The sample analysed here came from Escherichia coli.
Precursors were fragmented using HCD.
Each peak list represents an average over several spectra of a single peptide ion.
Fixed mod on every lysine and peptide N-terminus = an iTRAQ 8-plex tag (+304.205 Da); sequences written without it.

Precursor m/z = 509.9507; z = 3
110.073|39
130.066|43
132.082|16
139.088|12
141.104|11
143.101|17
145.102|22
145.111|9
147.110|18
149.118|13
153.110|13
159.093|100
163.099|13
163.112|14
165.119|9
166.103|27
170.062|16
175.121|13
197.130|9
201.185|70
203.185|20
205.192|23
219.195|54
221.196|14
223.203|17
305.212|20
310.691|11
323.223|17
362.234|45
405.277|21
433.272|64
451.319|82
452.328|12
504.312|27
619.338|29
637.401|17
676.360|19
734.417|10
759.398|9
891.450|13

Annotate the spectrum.
159.093: immonium W | 305.212: whole tag | 310.691: y2-NH3++ | 362.234: b1+ | 405.277: a2+ | 433.272: b2+ | 451.319: y1+ | 452.328: y1+ isotope | 504.312: b3+ | 619.338: b4+ | 637.401: y2+ | 676.360: b5+ | 734.417: y3-NH3+ | 759.398: b6-H2O+ | 891.450: b7+

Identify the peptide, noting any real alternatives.
GAADGTNWK [high]